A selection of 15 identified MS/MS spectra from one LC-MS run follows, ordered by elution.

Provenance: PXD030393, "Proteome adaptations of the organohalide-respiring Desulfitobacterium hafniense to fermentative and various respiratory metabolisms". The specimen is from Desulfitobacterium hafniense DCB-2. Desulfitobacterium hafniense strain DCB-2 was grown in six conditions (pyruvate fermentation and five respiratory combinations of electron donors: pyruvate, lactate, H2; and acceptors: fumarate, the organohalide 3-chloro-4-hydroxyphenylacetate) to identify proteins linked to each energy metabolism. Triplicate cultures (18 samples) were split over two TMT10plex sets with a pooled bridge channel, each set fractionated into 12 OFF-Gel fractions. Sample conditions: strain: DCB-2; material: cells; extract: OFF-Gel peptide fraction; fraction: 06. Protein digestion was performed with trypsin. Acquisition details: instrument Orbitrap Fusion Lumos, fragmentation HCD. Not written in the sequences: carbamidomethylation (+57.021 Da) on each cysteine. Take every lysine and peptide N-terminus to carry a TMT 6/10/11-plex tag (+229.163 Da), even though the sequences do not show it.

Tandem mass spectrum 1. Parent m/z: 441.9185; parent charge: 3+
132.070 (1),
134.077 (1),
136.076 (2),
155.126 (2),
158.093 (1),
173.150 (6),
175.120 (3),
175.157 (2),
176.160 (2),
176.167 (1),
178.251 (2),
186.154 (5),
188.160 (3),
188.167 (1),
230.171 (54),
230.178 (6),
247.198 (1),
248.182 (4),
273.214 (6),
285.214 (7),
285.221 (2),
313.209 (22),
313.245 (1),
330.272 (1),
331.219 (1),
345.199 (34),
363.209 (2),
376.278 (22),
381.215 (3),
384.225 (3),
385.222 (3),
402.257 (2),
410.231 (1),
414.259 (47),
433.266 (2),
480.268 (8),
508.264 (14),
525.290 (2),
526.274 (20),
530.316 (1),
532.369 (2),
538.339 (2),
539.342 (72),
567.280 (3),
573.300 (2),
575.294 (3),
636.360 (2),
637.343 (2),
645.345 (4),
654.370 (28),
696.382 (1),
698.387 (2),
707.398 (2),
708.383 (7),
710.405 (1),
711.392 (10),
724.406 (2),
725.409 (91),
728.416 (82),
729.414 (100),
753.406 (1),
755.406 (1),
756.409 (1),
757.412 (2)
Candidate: TAQDM[Oxidation]GVK
Confidence in the match: high
Also possible: none in contention
Precursor error: +5.0 ppm
Matched intensity: 12%
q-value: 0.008
From protein: ABC transporter related (Dhaf_4465, B8FVR6)
Protein's organism: Desulfitobacterium hafniense
Neutral mass: 1322.734 Da
Ions assigned: 230.171 is whole tag, 331.219 is b1, 376.278 is y1, 402.257 is b2, 530.316 is b3, 532.369 is y3, 645.345 is b4

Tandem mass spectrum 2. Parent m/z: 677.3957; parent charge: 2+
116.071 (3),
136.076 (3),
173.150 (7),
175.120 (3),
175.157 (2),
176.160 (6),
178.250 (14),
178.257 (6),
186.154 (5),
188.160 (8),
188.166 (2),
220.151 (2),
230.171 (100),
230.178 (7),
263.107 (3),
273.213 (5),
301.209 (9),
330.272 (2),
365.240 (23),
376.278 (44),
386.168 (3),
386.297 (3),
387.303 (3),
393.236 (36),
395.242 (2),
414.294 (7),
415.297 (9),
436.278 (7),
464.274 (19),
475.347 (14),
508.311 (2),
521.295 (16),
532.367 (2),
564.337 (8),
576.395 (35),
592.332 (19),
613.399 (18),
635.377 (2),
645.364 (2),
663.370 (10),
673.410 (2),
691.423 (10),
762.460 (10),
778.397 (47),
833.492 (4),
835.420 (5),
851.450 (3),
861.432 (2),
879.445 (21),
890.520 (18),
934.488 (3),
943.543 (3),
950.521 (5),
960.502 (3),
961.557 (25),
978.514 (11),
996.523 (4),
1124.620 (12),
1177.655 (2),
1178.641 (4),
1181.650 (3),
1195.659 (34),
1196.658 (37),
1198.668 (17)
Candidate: YAGAADTVK
Confidence in the match: very high
Also possible: none in contention
Precursor error: +4.6 ppm
Matched intensity: 66%
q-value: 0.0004
From protein: Putative ATPase (Dhaf_0125, B8FZB1)
Protein's organism: Desulfitobacterium hafniense
Neutral mass: 1352.777 Da
Ions assigned: 136.076 is Imm-Y, 230.171 is whole tag, 365.240 is a1, 376.278 is y1, 393.236 is b1, 436.278 is a2, 464.274 is b2, 475.347 is y2, 521.295 is b3, 564.337 is a4, 576.395 is y3, 592.332 is b4, 635.377 is a5, 645.364 is b5-18, 663.370 is b5, 673.410 is y4-18, 691.423 is y4, 762.460 is y5, 778.397 is b6, 833.492 is y6, 851.450 is a7, 861.432 is b7-18, 879.445 is b7, 890.520 is y7, 943.543 is y8-18, 950.521 is a8, 960.502 is b8-18, 961.557 is y8, 978.514 is b8

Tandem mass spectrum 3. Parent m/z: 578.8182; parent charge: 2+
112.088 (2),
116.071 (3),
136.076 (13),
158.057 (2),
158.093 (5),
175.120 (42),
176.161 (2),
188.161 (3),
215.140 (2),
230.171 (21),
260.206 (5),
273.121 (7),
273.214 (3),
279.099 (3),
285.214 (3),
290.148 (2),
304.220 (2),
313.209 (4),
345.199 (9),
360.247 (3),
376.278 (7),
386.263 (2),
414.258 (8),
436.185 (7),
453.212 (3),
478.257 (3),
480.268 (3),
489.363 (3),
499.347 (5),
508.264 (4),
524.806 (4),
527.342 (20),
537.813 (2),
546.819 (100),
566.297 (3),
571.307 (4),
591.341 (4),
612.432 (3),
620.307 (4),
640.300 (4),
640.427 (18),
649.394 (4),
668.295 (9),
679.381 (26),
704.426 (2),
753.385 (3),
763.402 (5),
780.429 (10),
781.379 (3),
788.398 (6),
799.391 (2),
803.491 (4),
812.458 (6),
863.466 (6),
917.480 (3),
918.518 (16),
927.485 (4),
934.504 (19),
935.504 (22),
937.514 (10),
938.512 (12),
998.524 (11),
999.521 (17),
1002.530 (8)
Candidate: M[Oxidation]TLIYDR
Confidence in the match: very high
Also possible: none in contention
Precursor error: +5.0 ppm
Matched intensity: 58%
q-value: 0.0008
From protein: Flavin-dependent thymidylate synthase (thyX, B8G1U4)
Protein's organism: Desulfitobacterium hafniense
Neutral mass: 1155.622 Da
Ions assigned: 112.088 is Imm-R-17, 136.076 is Imm-Y, 158.093 is y1-17, 175.120 is y1, 230.171 is whole tag, 273.121 is y2-17, 290.148 is y2, 414.258 is b2-64, 436.185 is y3-17, 453.212 is y3, 478.257 is b2, 527.342 is b3-64, 546.819 is prec-64(2+), 566.297 is y4, 591.341 is b3, 640.427 is b4-64, 679.381 is y5, 704.426 is b4, 763.402 is y6-17, 780.429 is y6, 803.491 is b5-64, 918.518 is b6-64

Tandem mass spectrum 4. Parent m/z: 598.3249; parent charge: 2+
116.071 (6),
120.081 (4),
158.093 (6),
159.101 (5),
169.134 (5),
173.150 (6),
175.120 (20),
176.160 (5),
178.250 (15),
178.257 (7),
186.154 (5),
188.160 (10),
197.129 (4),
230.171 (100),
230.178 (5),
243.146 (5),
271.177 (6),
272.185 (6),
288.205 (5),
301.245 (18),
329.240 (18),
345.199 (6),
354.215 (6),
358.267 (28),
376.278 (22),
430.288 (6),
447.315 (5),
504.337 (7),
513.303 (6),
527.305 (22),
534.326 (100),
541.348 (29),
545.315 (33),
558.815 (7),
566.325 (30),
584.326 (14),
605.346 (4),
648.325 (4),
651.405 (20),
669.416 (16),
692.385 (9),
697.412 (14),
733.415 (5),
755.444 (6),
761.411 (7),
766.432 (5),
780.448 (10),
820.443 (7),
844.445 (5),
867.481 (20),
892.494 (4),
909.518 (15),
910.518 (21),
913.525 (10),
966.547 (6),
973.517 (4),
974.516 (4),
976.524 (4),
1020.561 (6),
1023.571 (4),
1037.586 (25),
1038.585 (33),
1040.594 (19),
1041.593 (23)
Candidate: M[Oxidation]VDGIM[Oxidation]IR
Confidence in the match: high
Also possible: none in contention
Precursor error: +4.1 ppm
Matched intensity: 31%
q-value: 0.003
From protein: Ornithine carbamoyltransferase (Dhaf_0794, B8FWX1)
Protein's organism: Desulfitobacterium hafniense
Neutral mass: 1194.635 Da
Ions assigned: 158.093 is y1-17, 175.120 is y1, 230.171 is whole tag, 271.177 is y2-17, 288.205 is y2, 527.305 is b3-64, 541.348 is y5-64, 566.325 is prec-64(2+), 584.326 is b4-64, 605.346 is y5, 648.325 is b4, 697.412 is b5-64, 733.415 is a5, 755.444 is y7-64, 761.411 is b5, 844.445 is b6-64

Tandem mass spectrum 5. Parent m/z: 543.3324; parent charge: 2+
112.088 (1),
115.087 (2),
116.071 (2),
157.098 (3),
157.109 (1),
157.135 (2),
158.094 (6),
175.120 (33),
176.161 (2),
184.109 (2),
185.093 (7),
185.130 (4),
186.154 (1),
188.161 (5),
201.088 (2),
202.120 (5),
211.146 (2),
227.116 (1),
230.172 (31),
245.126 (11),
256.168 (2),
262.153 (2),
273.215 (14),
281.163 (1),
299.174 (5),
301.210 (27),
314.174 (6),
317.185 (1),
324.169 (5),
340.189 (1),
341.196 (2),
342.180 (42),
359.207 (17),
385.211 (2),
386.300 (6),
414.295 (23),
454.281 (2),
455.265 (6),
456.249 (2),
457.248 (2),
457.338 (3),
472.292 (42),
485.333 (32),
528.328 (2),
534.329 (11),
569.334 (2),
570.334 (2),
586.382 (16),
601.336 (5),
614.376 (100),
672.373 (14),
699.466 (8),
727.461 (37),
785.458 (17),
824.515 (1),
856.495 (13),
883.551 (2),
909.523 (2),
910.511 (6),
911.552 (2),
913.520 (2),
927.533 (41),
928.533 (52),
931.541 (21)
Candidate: ALAELPSR
Confidence in the match: very high
Also possible: none in contention
Precursor error: +5.4 ppm
Matched intensity: 75%
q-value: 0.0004
From protein: Large ribosomal subunit protein uL10 (rplJ, B8G1V2)
Protein's organism: Desulfitobacterium hafniense
Neutral mass: 1084.650 Da
Ions assigned: 112.088 is Imm-R-17, 157.098 is internal PS-28, 157.109 is y1-18, 157.135 is internal LA-28, 158.094 is y1-17, 175.120 is y1, 185.093 is internal PS, 185.130 is internal LA, 201.088 is internal AE, 211.146 is internal LP, 230.172 is whole tag, 245.126 is y2-17, 262.153 is y2, 273.215 is a1, 301.210 is b1, 314.174 is internal LAE, 340.189 is internal ELP, 341.196 is y3-18, 342.180 is y3-17, 359.207 is y3, 386.300 is a2, 414.295 is b2, 454.281 is y4-18, 455.265 is y4-17, 457.338 is a3, 472.292 is y4, 485.333 is b3, 534.329 is prec-18(2+), 586.382 is a4, 601.336 is y5, 614.376 is b4, 672.373 is y6, 699.466 is a5, 727.461 is b5, 785.458 is y7, 824.515 is b6, 883.551 is a7, 911.552 is b7

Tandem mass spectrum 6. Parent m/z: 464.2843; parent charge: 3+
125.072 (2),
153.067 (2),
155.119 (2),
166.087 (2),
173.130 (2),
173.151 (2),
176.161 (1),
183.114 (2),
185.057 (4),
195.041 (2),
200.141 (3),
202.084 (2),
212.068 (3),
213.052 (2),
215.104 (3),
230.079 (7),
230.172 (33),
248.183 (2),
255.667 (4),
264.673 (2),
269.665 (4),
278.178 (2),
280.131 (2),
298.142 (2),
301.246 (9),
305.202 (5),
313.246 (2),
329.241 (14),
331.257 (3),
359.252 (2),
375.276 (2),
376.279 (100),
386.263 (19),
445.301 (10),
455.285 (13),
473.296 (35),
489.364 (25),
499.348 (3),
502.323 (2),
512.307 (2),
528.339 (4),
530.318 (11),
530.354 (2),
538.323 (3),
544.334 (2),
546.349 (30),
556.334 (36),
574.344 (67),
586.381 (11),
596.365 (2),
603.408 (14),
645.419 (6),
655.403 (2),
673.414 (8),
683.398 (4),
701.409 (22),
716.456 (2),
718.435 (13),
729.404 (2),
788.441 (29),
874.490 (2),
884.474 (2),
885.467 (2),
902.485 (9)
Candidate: VGSTVDNLK
Confidence in the match: very high
Also possible: none in contention
Precursor error: +5.6 ppm
Matched intensity: 85%
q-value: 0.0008
From protein: Rubrerythrin (Dhaf_2295, B8FT92)
Protein's organism: Desulfitobacterium hafniense
Neutral mass: 1389.831 Da
Ions assigned: 202.084 is internal DN-28, 215.104 is internal VD, 230.079 is internal DN, 230.172 is whole tag, 301.246 is a1, 329.241 is b1, 359.252 is y1-17, 376.279 is y1, 386.263 is b2, 445.301 is a3, 455.285 is b3-18, 473.296 is b3, 489.364 is y2, 546.349 is a4, 556.334 is b4-18, 574.344 is b4, 586.381 is y3-17, 603.408 is y3, 645.419 is a5, 655.403 is b5-18, 673.414 is b5, 701.409 is y4-17, 718.435 is y4, 788.441 is b6, 874.490 is a7, 884.474 is b7-18, 885.467 is b7-17, 902.485 is b7

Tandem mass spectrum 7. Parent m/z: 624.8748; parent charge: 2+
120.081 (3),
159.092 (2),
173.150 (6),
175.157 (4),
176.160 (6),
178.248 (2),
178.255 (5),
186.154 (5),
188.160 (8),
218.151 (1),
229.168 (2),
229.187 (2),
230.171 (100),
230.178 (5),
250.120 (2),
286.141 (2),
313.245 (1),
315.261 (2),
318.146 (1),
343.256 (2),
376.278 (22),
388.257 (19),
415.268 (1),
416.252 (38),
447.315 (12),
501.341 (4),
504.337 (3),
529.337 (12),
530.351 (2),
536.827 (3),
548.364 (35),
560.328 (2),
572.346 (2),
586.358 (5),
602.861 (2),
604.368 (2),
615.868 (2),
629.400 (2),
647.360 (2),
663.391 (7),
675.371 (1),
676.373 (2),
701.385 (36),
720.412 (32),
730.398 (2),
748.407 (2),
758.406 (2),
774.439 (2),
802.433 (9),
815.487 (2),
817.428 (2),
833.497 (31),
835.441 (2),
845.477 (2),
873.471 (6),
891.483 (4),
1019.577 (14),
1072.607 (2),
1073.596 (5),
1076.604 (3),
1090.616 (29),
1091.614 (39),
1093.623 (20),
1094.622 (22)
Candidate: WLGDTAK
Confidence in the match: very high
Also possible: none in contention
Precursor error: +5.7 ppm
Matched intensity: 63%
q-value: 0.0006
From protein: GCN5-related N-acetyltransferase (Dhaf_3245, B8G1L1)
Protein's organism: Desulfitobacterium hafniense
Neutral mass: 1247.735 Da
Ions assigned: 159.092 is Imm-W, 230.171 is whole tag, 286.141 is internal LGD, 376.278 is y1, 388.257 is a1, 416.252 is b1, 447.315 is y2, 501.341 is a2, 529.337 is b2, 530.351 is y3-18, 548.364 is y3, 586.358 is b3, 615.868 is prec-18(2+), 663.391 is y4, 701.385 is b4, 720.412 is y5, 774.439 is a5, 802.433 is b5, 815.487 is y6-18, 833.497 is y6, 845.477 is a6, 873.471 is b6

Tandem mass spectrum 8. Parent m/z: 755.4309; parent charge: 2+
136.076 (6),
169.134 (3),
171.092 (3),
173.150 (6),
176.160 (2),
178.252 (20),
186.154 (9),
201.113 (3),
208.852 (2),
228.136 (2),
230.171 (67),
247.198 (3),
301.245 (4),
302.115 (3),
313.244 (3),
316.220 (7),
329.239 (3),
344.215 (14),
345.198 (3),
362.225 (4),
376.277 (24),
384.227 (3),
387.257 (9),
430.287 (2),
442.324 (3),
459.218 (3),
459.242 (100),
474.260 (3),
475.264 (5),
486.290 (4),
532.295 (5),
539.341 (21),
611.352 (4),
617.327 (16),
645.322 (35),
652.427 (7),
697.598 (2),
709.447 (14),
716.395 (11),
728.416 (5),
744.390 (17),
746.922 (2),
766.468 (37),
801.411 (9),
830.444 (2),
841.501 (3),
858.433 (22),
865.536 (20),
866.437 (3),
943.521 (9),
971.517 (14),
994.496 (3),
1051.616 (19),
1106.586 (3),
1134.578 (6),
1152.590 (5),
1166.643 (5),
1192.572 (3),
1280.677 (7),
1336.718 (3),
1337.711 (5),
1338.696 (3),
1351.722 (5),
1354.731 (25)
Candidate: NDWVGGLYK
Confidence in the match: very high
Also possible: none in contention
Precursor error: +5.3 ppm
Matched intensity: 73%
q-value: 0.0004
From protein: Fumarate reductase/succinate dehydrogenase flavoprotein domain protein (Dhaf_2507, B8FUC1)
Protein's organism: Desulfitobacterium hafniense
Neutral mass: 1508.847 Da
Ions assigned: 136.076 is Imm-Y, 228.136 is internal GGL, 230.171 is whole tag, 302.115 is internal DW, 316.220 is a1, 344.215 is b1, 376.277 is y1, 459.242 is b2, 539.341 is y2, 617.327 is a3, 645.322 is b3, 652.427 is y3, 709.447 is y4, 716.395 is a4, 744.390 is b4, 746.922 is prec-17(2+), 766.468 is y5, 801.411 is b5, 830.444 is a6, 858.433 is b6, 865.536 is y6, 943.521 is a7, 971.517 is b7, 1051.616 is y7, 1106.586 is a8, 1134.578 is b8, 1166.643 is y8

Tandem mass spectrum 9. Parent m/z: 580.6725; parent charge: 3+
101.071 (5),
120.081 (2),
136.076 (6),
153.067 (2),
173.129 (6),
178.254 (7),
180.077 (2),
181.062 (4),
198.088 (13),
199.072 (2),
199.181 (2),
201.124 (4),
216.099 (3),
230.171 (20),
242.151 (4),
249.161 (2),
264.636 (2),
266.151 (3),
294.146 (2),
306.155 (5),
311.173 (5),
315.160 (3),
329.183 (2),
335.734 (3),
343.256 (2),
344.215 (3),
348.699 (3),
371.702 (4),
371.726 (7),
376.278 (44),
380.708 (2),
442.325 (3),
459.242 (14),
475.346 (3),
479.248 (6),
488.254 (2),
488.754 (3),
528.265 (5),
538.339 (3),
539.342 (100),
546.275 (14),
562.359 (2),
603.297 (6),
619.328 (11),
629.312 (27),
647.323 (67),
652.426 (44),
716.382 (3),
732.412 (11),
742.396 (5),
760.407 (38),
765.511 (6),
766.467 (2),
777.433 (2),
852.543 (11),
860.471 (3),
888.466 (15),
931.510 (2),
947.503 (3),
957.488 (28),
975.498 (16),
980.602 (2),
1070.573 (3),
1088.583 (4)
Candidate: NDSTLQSLIYK
Confidence in the match: very high
Also possible: none in contention
Precursor error: +4.9 ppm
Matched intensity: 85%
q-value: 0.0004
From protein: Flagellar hook-associated protein 2 (Dhaf_4166, B8FTT2)
Protein's organism: Desulfitobacterium hafniense
Neutral mass: 1738.996 Da
Ions assigned: 101.071 is Imm-Q, 136.076 is Imm-Y, 173.129 is internal SL-28, 198.088 is internal QS-18, 201.124 is internal SL, 216.099 is internal QS, 230.171 is whole tag, 242.151 is internal LQ, 311.173 is internal LQS-18, 329.183 is internal LQS, 344.215 is b1, 376.278 is y1, 459.242 is b2, 528.265 is b3-18, 538.339 is y7-18(2+), 539.342 is y2, 546.275 is b3, 619.328 is a4, 629.312 is b4-18, 647.323 is b4, 652.426 is y3, 732.412 is a5, 742.396 is b5-18, 760.407 is b5, 765.511 is y4, 852.543 is y5, 860.471 is a6, 888.466 is b6, 947.503 is a7, 957.488 is b7-18, 975.498 is b7, 980.602 is y6, 1070.573 is b8-18, 1088.583 is b8

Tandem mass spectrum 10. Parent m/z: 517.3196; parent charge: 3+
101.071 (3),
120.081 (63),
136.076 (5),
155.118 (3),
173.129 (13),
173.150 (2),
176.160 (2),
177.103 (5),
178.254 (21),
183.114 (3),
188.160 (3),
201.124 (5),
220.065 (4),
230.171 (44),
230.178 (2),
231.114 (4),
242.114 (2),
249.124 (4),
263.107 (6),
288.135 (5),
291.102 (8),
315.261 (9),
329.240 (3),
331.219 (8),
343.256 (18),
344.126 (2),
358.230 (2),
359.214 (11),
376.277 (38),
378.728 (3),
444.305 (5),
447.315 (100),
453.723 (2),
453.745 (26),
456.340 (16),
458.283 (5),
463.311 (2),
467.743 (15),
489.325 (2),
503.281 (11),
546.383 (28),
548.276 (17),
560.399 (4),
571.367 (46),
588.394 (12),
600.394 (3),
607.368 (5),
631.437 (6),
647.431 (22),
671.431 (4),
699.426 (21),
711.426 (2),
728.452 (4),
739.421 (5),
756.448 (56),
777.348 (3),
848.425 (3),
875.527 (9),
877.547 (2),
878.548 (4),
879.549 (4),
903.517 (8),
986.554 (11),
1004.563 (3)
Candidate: LLDQGFTVAK
Confidence in the match: very high
Also possible: none in contention
Precursor error: +5.7 ppm
Matched intensity: 70%
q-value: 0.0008
From protein: GIY-YIG nuclease family protein (Dhaf_1088, B8FZS4)
Protein's organism: Desulfitobacterium hafniense
Neutral mass: 1548.937 Da
Ions assigned: 101.071 is Imm-Q, 120.081 is Imm-F, 173.129 is internal TV-28, 183.114 is internal TV-18, 201.124 is internal TV, 230.171 is whole tag, 231.114 is internal FT-18, 249.124 is internal FT, 315.261 is a1, 343.256 is b1, 376.277 is y1, 447.315 is y2, 456.340 is b2, 546.383 is y3, 571.367 is b3, 647.431 is y4, 671.431 is a4, 699.426 is b4, 728.452 is a5, 739.421 is b5-17, 756.448 is b5, 875.527 is a6, 903.517 is b6, 986.554 is b7-18, 1004.563 is b7

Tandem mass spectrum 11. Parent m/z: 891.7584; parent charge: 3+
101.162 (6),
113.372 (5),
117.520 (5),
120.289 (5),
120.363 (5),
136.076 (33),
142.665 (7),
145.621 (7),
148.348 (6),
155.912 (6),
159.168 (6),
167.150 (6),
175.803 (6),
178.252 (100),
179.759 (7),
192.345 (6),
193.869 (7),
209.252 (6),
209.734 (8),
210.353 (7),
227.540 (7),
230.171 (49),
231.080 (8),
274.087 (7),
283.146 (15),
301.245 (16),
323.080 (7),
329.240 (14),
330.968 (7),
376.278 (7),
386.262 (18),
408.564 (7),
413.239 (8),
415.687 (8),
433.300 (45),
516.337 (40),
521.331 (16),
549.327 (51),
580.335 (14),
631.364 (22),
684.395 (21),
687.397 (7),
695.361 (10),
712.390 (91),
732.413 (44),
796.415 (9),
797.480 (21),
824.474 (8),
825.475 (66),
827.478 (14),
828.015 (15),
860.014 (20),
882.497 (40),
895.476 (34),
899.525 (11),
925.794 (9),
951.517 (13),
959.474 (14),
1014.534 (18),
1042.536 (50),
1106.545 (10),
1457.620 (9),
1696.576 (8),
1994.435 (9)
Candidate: VGYYIGCM[Oxidation]TNYFYTDM[Oxidation]GK
Confidence in the match: very high
Also possible: none in contention
Precursor error: +6.2 ppm
Matched intensity: 65%
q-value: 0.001
From protein: Glycolate oxidase iron-sulfur subunit (Dhaf_4517, B8FWM0)
Protein's organism: Desulfitobacterium hafniense
Neutral mass: 2672.253 Da
Ions assigned: 136.076 is Imm-Y, 230.171 is whole tag, 301.245 is a1, 329.240 is b1, 376.278 is y1, 386.262 is b2, 433.300 is y2, 516.337 is y3-64, 521.331 is a3, 549.327 is b3, 580.335 is y3, 631.364 is y4-64, 684.395 is a4, 695.361 is y4, 712.390 is b4, 732.413 is y5-64, 796.415 is y5, 797.480 is a5, 825.475 is b5, 882.497 is b6, 895.476 is y6-64, 959.474 is y6, 1014.534 is a7, 1042.536 is b7, 1106.545 is y7

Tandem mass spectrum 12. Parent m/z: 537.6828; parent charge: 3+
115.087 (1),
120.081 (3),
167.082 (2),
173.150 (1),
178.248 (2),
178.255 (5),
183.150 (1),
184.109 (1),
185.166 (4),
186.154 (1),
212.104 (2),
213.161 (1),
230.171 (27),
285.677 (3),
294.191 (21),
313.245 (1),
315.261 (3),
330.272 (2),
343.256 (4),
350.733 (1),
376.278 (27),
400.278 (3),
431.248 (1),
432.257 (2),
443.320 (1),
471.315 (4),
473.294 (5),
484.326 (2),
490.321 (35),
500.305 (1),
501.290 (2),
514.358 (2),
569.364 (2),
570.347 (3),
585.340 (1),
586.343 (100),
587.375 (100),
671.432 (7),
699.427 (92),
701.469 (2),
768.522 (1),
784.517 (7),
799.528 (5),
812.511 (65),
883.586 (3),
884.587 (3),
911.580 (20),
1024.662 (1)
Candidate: LGADIIVLPNK
Confidence in the match: very high
Also possible: none in contention
Precursor error: +5.8 ppm
Matched intensity: 94%
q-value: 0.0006
From protein: ABC3 transporter permease C-terminal domain-containing protein (Dhaf_3474, B8FQ31)
Protein's organism: Desulfitobacterium hafniense
Neutral mass: 1610.027 Da
Ions assigned: 184.109 is internal PN-28, 185.166 is internal IV-28, 212.104 is internal PN, 213.161 is internal IV, 230.171 is whole tag, 285.677 is y3-17(2+), 294.191 is y3(2+), 315.261 is a1, 343.256 is b1, 350.733 is y4(2+), 376.278 is y1, 400.278 is b2, 443.320 is a3, 471.315 is b3, 473.294 is y2-17, 490.321 is y2, 569.364 is y3-18, 570.347 is y3-17, 586.343 is b4, 587.375 is y3, 671.432 is a5, 699.427 is b5, 784.517 is a6, 799.528 is y5, 812.511 is b6, 883.586 is a7, 884.587 is a7 iso1, 911.580 is b7, 1024.662 is b8

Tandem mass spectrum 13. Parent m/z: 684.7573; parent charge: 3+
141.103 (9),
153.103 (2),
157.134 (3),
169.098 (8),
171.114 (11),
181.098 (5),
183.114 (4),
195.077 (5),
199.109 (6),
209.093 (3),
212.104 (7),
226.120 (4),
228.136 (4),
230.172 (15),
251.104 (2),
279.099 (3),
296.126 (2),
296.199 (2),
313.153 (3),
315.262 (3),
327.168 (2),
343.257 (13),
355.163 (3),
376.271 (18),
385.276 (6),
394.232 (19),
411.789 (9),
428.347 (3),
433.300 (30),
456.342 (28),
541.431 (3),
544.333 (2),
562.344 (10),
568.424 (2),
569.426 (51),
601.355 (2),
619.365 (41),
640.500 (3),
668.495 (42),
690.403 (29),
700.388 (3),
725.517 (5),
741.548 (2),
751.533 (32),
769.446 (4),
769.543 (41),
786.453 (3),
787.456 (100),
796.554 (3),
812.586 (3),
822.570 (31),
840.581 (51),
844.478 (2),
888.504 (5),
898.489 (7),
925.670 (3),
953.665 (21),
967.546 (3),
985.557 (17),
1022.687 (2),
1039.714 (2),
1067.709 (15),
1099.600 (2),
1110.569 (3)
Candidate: LILVTAINPTPAGEGK
Confidence in the match: very high
Also possible: none in contention
Precursor error: +5.1 ppm
Matched intensity: 89%
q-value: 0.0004
Neutral mass: 2051.250 Da
Ions assigned: 141.103 is internal PA-28, 169.098 is internal PA, 171.114 is internal PT-28, 181.098 is internal PT-18, 199.109 is internal PT, 212.104 is internal NP, 226.120 is internal PAG, 228.136 is internal IN, 230.172 is whole tag, 313.153 is internal NPT, 315.262 is a1, 327.168 is internal TPAG, 343.257 is b1, 355.163 is internal PAGE, 394.232 is y6(2+), 428.347 is a2, 433.300 is y2, 456.342 is b2, 541.431 is a3, 544.333 is y3-18, 562.344 is y3, 569.426 is b3, 601.355 is y4-18, 619.365 is y4, 640.500 is a4, 668.495 is b4, 690.403 is y5, 741.548 is a5, 751.533 is b5-18, 769.446 is y6-18, 769.543 is b5, 787.456 is y6, 812.586 is a6, 822.570 is b6-18, 840.581 is b6, 888.504 is y7, 925.670 is a7, 953.665 is b7, 967.546 is y8-18, 985.557 is y8, 1039.714 is a8, 1067.709 is b8, 1099.600 is y9

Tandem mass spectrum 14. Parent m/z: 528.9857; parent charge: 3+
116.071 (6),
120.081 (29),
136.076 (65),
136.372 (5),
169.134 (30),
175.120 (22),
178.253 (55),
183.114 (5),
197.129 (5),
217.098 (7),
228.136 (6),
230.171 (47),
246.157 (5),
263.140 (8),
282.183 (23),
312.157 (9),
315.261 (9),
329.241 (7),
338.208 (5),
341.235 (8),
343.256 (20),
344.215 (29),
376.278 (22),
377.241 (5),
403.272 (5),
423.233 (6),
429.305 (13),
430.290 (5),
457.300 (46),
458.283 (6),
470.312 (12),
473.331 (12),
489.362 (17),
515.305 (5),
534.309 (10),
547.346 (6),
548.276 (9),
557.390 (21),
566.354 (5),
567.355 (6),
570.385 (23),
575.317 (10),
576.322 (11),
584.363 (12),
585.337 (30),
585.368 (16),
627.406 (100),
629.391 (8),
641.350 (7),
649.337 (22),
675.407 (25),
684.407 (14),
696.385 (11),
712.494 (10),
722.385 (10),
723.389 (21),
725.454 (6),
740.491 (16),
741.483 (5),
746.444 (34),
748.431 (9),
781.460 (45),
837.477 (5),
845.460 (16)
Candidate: NLLGLPVDIM[Oxidation]VR
Confidence in the match: very high
Also possible: none in contention
Precursor error: +5.1 ppm
Matched intensity: 43%
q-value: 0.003
From protein: Probable cell division protein WhiA (whiA, B8FXW4)
Protein's organism: Desulfitobacterium hafniense
Neutral mass: 1583.935 Da
Ions assigned: 175.120 is y1, 230.171 is whole tag, 312.157 is internal PVD, 344.215 is b1, 423.233 is y7(2+), 429.305 is a2, 457.300 is b2, 470.312 is y4-64, 534.309 is y4, 570.385 is b3, 585.337 is y5-64, 627.406 is b4, 649.337 is y5, 684.407 is y6-64, 712.494 is a5, 740.491 is b5, 781.460 is y7-64, 845.460 is y7

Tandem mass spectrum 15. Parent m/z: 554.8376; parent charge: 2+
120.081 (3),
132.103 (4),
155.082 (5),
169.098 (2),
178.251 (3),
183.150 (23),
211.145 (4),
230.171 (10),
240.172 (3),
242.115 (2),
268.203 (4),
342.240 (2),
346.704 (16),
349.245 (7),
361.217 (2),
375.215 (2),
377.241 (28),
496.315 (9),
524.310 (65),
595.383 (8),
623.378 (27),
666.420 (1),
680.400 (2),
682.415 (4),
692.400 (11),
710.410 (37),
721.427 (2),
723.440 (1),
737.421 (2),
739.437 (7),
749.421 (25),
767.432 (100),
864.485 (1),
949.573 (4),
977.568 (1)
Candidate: FFVSGPIL
Confidence in the match: very high
Also possible: none in contention
Precursor error: +6.8 ppm
Matched intensity: 91%
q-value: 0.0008
From protein: Glucose-6-phosphate isomerase (pgi, B8G1G1)
Protein's organism: Desulfitobacterium hafniense
Neutral mass: 1107.661 Da
Ions assigned: 120.081 is Imm-F, 132.103 is y1, 155.082 is internal GP, 183.150 is internal PI-28, 211.145 is internal PI, 230.171 is whole tag, 242.115 is internal SGP, 342.240 is y3, 349.245 is a1, 377.241 is b1, 496.315 is a2, 524.310 is b2, 595.383 is a3, 623.378 is b3, 682.415 is a4, 692.400 is b4-18, 710.410 is b4, 739.437 is a5, 749.421 is b5-18, 767.432 is b5, 864.485 is b6, 949.573 is a7, 977.568 is b7